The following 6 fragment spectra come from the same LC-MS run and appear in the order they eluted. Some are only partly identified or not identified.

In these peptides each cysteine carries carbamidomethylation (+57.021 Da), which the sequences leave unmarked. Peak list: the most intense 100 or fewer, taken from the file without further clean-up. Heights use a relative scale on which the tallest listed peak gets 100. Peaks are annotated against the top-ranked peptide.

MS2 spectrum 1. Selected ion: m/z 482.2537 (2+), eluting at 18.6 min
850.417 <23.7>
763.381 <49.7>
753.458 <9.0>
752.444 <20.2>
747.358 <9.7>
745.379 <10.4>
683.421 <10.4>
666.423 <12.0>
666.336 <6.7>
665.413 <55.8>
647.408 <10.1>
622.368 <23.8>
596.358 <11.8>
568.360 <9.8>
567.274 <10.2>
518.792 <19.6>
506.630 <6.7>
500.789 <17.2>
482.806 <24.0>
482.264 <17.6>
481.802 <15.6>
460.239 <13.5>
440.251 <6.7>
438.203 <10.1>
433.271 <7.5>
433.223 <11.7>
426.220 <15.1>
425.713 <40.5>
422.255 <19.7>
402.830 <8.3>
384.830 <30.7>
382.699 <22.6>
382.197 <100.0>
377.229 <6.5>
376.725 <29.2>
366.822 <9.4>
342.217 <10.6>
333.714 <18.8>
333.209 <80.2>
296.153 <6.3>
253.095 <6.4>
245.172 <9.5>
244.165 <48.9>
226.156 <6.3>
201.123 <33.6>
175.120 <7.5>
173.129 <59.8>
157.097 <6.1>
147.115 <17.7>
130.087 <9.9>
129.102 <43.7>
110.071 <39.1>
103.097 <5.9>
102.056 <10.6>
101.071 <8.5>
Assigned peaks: 147.12 = y1; 244.17 = y2; 567.27 = y4; 666.34 = y5; 763.38 = y6; 382.20 = y6++; 850.42 = y7; 425.71 = y7++; 201.12 = b2; 129.10 = y1-H2O; 130.09 = y1-NH3; 226.16 = y2-H2O; 568.36 = y5-H3PO4; 665.41 = y6-H3PO4; 745.38 = y6-H2O; 333.21 = y6-H3PO4++; 752.44 = y7-H3PO4; 376.73 = y7-H3PO4++; 622.37 = b6-H3PO4; 173.13 = a2; 433.27 = p-H3PO4++; 245.17 = y2 iso1; 377.23 = y7-H3PO4++ iso1; 382.70 = y6++ iso1
First choice: LSPVRS(ph)PK - 99%
Modified residues: phosphorylation on S6
Explained intensity: 64%
Protein: Retinoblastoma-associated protein (RB1, P06400)
Residues: 607-614
Measured neutral mass: 962.493 Da

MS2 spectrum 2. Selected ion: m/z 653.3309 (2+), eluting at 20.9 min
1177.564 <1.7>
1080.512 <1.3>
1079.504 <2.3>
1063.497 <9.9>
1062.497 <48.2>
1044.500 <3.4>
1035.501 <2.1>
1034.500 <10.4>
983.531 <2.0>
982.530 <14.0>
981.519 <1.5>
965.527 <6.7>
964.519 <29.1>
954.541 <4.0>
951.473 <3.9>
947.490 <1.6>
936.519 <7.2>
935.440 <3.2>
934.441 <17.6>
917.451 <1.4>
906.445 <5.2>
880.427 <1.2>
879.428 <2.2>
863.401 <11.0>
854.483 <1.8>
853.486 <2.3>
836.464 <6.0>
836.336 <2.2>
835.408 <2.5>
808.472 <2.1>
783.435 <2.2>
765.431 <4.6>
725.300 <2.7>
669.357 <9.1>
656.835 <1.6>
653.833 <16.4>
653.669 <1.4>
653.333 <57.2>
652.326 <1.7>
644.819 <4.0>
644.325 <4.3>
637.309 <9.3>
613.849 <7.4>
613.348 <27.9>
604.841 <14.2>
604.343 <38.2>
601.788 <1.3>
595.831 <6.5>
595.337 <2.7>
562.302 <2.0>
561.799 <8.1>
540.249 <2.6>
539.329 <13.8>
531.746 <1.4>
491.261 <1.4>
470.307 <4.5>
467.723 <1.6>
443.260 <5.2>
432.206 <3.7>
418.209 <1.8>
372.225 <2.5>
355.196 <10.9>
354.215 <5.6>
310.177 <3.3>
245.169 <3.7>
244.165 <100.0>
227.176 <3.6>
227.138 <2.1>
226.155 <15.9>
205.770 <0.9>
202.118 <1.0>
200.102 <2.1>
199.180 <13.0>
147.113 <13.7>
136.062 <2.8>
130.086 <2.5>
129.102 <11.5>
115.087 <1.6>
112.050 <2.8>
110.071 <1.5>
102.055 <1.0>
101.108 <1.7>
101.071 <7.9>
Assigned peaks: 147.11 = y1; 244.17 = y2; 372.23 = y3; 443.26 = y4; 669.36 = y6; 540.25 = y9++; 227.18 = b2; 470.31 = b4; 637.31 = b5; 863.40 = b7; 432.21 = b7++; 934.44 = b8; 467.72 = b8++; 1062.50 = b9; 129.10 = y1-H2O; 130.09 = y1-NH3; 226.16 = y2-H2O; 227.14 = y2-NH3; 354.22 = y3-H2O; 355.20 = y3-NH3; 981.52 = y9-H3PO4; 491.26 = y9-H3PO4++; 539.33 = b5-H3PO4; 765.43 = b7-H3PO4; 836.46 = b8-H3PO4; 964.52 = b9-H3PO4; 199.18 = a2; 835.41 = a7; 906.45 = a8; 1034.50 = a9; 604.34 = p-H3PO4++; 644.33 = p-H2O++; 653.33 = p++; 200.10 = int. AQ; 101.07 = immonium Q; 101.11 = immonium K; 102.06 = immonium E; 245.17 = y2 iso1; 604.84 = p-H3PO4++ iso1; 653.83 = p++ iso1; 935.44 = b8 iso1; 965.53 = b9-H3PO4 iso1; 1035.50 = a9 iso1; 1063.50 = b9 iso1
First choice: LLSRS(ph)PEAQPK - 98%
Modified residues: phosphorylation on S5
Explained intensity: 79%
Protein: Double-stranded RNA-specific adenosine deaminase (ADAR, P55265)
Residues: 821-831
Measured neutral mass: 1304.647 Da

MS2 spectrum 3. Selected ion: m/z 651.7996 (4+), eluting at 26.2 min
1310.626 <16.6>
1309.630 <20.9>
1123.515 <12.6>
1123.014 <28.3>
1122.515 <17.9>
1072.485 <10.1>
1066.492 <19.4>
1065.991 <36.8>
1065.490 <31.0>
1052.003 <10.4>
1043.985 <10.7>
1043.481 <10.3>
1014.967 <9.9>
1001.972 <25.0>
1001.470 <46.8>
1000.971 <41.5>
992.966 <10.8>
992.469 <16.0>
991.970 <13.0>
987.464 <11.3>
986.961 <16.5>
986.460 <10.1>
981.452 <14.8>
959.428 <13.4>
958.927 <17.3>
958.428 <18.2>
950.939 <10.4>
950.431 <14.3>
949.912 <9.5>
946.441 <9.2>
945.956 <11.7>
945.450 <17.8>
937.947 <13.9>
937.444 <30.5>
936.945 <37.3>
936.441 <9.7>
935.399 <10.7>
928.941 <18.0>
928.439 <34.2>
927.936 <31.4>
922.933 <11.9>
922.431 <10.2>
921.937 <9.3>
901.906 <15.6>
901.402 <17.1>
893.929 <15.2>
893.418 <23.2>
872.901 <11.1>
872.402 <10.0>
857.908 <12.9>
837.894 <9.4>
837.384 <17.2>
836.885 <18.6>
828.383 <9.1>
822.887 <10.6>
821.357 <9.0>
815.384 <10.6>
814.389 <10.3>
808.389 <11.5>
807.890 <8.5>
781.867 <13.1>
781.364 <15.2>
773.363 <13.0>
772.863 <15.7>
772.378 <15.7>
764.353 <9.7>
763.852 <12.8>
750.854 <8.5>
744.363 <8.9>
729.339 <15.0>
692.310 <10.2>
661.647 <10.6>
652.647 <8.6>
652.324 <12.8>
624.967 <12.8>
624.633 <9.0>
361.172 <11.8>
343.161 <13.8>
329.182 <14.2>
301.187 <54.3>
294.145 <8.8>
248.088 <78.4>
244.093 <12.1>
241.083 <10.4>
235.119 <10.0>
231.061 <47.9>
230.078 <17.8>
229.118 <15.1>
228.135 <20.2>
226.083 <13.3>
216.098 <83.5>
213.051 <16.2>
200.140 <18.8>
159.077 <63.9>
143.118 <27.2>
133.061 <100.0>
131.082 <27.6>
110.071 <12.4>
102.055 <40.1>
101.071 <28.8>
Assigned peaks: 133.06 = y1; 248.09 = y2; 361.17 = y3; 159.08 = b2; 216.10 = b3; 329.18 = b4; 744.36 = b8; 1309.63 = b13; 772.38 = b15++; 807.89 = b16++; 893.42 = b19++; 936.95 = b20++; 624.97 = b20+++; 1000.97 = b21++; 1065.49 = b22++; 1122.52 = b23++; 230.08 = y2-H2O; 231.06 = y2-NH3; 343.16 = y3-H2O; 1043.48 = y20-H2O++; 927.94 = b20-H2O++; 991.97 = b21-H2O++; 131.08 = a2; 301.19 = a4; 200.14 = int. NL-CO; 226.08 = int. EN-H2O; 228.14 = int. NL; 229.12 = int. LD; 235.12 = int. HP; 244.09 = int. EN; 101.07 = immonium Q; 102.06 = immonium E; 110.07 = immonium H; 808.39 = b16++ iso1; 928.44 = b20-H2O++ iso1; 928.94 = b20-H2O++ iso2; 937.44 = b20++ iso1; 937.95 = b20++ iso2; 992.47 = b21-H2O++ iso1; 992.97 = b21-H2O++ iso2; 1001.47 = b21++ iso1; 1001.97 = b21++ iso2; 1043.99 = y20-H2O++ iso1; 1065.99 = b22++ iso1; 1066.49 = b22++ iso2; 1123.01 = b23++ iso1; 1123.52 = b23++ iso2; 1310.63 = b13 iso1
First choice: TGGIGDSRPPSFHPHAGGGSQENLDN - 99%
Modified residues: none
Explained intensity: 66%
Protein: Segment polarity protein dishevelled homolog DVL-3 (DVL3, Q92997)
Residues: 106-131
Measured neutral mass: 2603.169 Da

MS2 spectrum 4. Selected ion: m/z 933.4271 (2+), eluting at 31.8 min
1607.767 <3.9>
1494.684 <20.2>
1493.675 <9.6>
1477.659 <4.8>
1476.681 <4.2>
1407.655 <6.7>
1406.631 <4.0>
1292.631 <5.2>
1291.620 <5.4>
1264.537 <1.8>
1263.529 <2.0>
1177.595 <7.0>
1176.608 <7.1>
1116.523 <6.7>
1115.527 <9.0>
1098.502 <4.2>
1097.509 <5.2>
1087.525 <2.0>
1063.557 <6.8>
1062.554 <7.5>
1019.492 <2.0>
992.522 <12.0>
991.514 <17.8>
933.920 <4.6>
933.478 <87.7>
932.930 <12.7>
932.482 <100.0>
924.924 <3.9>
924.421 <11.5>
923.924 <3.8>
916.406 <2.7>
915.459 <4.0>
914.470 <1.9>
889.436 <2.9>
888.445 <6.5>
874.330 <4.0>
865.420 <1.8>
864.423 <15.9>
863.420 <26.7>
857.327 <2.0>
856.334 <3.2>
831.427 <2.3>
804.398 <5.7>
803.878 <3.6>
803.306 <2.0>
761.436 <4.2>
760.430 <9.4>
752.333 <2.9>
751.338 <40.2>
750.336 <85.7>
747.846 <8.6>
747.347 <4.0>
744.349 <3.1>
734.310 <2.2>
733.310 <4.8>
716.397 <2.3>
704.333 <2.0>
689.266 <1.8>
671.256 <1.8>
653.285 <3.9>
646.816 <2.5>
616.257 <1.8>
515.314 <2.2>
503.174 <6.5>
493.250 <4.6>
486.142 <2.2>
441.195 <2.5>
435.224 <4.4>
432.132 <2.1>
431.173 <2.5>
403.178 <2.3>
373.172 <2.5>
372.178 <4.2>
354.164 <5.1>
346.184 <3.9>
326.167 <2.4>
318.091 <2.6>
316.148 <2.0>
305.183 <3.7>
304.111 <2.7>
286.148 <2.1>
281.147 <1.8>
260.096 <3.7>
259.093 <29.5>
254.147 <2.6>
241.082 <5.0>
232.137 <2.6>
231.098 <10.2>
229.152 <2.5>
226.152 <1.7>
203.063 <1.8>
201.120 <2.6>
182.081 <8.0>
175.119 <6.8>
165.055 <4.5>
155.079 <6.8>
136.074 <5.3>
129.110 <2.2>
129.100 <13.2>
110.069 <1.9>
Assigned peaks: 175.12 = y1; 232.14 = y2; 346.18 = y3; 493.25 = y4; 653.29 = y5; 750.34 = y6; 863.42 = y7; 991.51 = y8; 1062.55 = y9; 1176.61 = y10; 1291.62 = y11; 1406.63 = y12; 1493.68 = y13; 747.35 = y13++; 803.88 = y14++; 259.09 = b2; 372.18 = b3; 689.27 = b6; 803.31 = b7; 874.33 = b8; 1115.53 = b10; 733.31 = y6-NH3; 1476.68 = y13-NH3; 241.08 = b2-H2O; 354.16 = b3-H2O; 441.20 = b4-H2O; 671.26 = b6-H2O; 856.33 = b8-H2O; 1097.51 = b10-H2O; 231.10 = a2; 1087.53 = a10; 923.92 = p-H2O++; 924.42 = p-NH3++; 932.93 = p++; 316.15 = int. ISD; 318.09 = int. SDD; 260.10 = b2 iso1; 734.31 = y6-NH3 iso1; 747.85 = y13++ iso1; 751.34 = y6 iso1; 864.42 = y7 iso1; 865.42 = y7 iso2; 924.92 = p-NH3++ iso1; 992.52 = y8 iso1; 1063.56 = y9 iso1; 1116.52 = b10 iso1; 1292.63 = y11 iso1; 1494.68 = y13 iso1
First choice: EEISDDNAKLPCFNGR at M+1 - 99%
Modified residues: only the fixed ones
Explained intensity: 55%
Protein: Segment polarity protein dishevelled homolog DVL-3 (DVL3, Q92997)
Residues: 58-73
Measured neutral mass: 1864.840 Da (M+1 peak)

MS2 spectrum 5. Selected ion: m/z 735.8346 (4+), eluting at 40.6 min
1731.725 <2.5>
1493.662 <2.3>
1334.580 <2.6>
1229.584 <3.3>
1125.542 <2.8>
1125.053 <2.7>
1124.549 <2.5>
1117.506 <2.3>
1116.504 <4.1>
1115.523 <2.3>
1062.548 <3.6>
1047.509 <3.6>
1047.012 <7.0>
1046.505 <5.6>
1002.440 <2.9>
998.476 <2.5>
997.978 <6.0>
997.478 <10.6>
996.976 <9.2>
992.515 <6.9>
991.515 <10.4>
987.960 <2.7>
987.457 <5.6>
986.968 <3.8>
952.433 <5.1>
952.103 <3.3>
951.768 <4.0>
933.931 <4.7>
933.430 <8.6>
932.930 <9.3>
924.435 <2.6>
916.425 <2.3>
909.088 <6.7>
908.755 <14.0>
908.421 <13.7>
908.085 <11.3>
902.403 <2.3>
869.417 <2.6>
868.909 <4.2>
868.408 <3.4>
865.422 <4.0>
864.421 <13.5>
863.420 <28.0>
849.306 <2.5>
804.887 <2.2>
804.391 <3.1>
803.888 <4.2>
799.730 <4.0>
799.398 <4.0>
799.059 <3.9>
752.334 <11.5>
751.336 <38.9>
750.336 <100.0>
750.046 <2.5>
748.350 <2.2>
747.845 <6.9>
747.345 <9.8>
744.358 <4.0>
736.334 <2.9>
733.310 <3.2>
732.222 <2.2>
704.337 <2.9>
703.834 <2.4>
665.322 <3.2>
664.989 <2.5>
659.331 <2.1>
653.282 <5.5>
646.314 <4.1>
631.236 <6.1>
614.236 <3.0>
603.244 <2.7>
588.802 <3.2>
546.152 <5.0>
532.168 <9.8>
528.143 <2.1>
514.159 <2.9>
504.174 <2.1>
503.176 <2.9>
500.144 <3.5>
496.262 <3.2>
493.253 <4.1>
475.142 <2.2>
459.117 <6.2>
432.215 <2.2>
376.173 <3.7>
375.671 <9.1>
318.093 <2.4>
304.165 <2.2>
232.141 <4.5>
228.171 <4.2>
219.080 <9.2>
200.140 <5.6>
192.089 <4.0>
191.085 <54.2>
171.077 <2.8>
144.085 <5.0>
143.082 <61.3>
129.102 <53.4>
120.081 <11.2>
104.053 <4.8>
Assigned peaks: 232.14 = y2; 493.25 = y4; 653.28 = y5; 750.34 = y6; 375.67 = y6++; 863.42 = y7; 432.22 = y7++; 991.52 = y8; 496.26 = y8++; 1062.55 = y9; 588.80 = y10++; 646.31 = y11++; 703.83 = y12++; 747.35 = y13++; 803.89 = y14++; 868.41 = y15++; 932.93 = y16++; 996.98 = y17++; 664.99 = y17+++; 1046.51 = y18++; 1124.55 = y20++; 750.05 = y20+++; 799.06 = y21+++; 908.09 = y24+++; 951.77 = y25+++; 219.08 = b2; 546.15 = b5; 849.31 = b8; 733.31 = y6-NH3; 528.14 = b5-H2O; 732.22 = b7-H2O; 191.09 = a2; 200.14 = int. AK; 228.17 = int. VK; 304.17 = int. FGV; 318.09 = int. SDD; 459.12 = int. MD(-h2o)DD; 104.05 = immonium M; 120.08 = immonium F; 192.09 = a2 iso1; 376.17 = y6++ iso1; 665.32 = y17+++ iso1; 704.34 = y12++ iso1; 747.85 = y13++ iso1; 748.35 = y13++ iso2; 751.34 = y6 iso1; 752.33 = y6 iso2; 799.40 = y21+++ iso1; 799.73 = y21+++ iso2; 804.39 = y14++ iso1; 804.89 = y14++ iso2; 864.42 = y7 iso1; 865.42 = y7 iso2; 868.91 = y15++ iso1; 869.42 = y15++ iso2; 908.42 = y24+++ iso1; 908.76 = y24+++ iso2; 909.09 = y24+++ iso3; 933.43 = y16++ iso1; 933.93 = y16++ iso2; 952.10 = y25+++ iso1; 952.43 = y25+++ iso2; 992.52 = y8 iso1; 997.48 = y17++ iso1; 997.98 = y17++ iso2; 998.48 = y17++ iso3; 1047.01 = y18++ iso1; 1047.51 = y18++ iso2; 1125.05 = y20++ iso1
First choice: SMD(-h2o)DDFGVVKEEISDDNAKLPCFNGR - 30%; SMDD(-h2o)DFGVVKEEISDDNAKLPCFNGR - 30%; SMDDD(-h2o)FGVVKEEISDDNAKLPCFNGR - 30%
Positional isomers that this scan does not fully resolve.
Protein: Segment polarity protein dishevelled homolog DVL-3 (DVL3, Q92997)
Residues: 48-73
Measured neutral mass: 2939.309 Da

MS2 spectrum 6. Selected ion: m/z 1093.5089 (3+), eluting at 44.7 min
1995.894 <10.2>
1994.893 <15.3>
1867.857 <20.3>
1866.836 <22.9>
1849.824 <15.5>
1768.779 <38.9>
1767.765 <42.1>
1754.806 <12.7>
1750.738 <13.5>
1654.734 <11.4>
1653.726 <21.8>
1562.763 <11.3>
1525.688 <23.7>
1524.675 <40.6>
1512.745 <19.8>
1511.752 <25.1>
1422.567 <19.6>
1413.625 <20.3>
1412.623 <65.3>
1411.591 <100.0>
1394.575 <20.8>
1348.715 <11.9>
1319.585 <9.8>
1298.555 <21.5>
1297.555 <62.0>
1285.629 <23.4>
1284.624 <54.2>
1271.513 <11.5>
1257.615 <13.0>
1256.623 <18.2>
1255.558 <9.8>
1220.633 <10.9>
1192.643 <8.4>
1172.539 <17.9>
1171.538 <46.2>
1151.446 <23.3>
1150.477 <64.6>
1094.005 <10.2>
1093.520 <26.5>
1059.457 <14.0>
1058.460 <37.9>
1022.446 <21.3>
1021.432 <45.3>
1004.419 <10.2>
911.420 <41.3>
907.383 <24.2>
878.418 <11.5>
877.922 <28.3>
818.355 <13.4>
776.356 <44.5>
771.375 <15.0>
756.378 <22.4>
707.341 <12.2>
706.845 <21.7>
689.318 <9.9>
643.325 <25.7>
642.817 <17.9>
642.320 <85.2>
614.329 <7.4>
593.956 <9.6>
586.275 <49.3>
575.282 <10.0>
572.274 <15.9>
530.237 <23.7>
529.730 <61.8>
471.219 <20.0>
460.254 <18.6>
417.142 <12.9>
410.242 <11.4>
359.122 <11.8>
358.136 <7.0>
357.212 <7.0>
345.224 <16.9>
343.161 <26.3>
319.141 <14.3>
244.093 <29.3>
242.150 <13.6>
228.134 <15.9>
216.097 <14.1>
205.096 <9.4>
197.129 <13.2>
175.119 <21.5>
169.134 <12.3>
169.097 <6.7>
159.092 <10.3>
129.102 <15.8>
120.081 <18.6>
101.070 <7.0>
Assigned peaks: 175.12 = y1; 345.22 = y3; 460.25 = y4; 575.28 = y5; 689.32 = y6; 776.36 = y7; 907.38 = y8; 1021.43 = y9; 1150.48 = y10; 1297.56 = y11; 1411.59 = y12; 1524.68 = y13; 1653.73 = y14; 1767.77 = y15; 1866.84 = y16; 1994.89 = y17; 244.09 = b3; 642.32 = b6; 911.42 = b9; 1058.46 = b10; 529.73 = b10++; 1171.54 = b11; 586.28 = b11++; 1284.62 = b12; 706.85 = b13++; 1511.75 = b14; 756.38 = b14++; 877.92 = b16++; 1004.42 = y9-NH3; 1394.58 = y12-NH3; 818.36 = y14-H2O++; 1750.74 = y15-NH3; 1849.82 = y16-NH3; 1220.63 = b12-CH4SO; 216.10 = a3; 614.33 = a6; 1256.62 = a12; 228.13 = int. QV; 242.15 = int. LQ; 343.16 = int. VNE; 417.14 = int. PGDM(ox); 471.22 = int. QVNE; 101.07 = immonium Q; 120.08 = immonium F; 643.33 = b6 iso1; 707.34 = b13++ iso1; 878.42 = b16++ iso1; 1059.46 = b10 iso1; 1172.54 = b11 iso1; 1285.63 = b12 iso1; 1298.56 = y11 iso1; 1512.75 = b14 iso1; 1525.69 = y13 iso1; 1654.73 = y14 iso1; 1768.78 = y15 iso1; 1995.89 = y17 iso1
First choice: ADGRIEPGDM(ox)LLQVNEINFENMSNDDAVR - 98%
Modified residues: oxidation on M10
Explained intensity: 76%
Protein: Segment polarity protein dishevelled homolog DVL-3 (DVL3, Q92997)
Residues: 289-317
Measured neutral mass: 3277.505 Da

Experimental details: The sample originates from Homo sapiens. The sample: strain: HEK293T; material: cells, anti-FLAG immunoprecipitate (DVL3 gel band); genotype: FLAG-DVL3 overexpression; treatment: CK2α co-expression; extract: TiO2 phosphopeptide enrichment. enzyme=trypsin. Precursors were fragmented using HCD; instrument: LTQ Orbitrap Elite.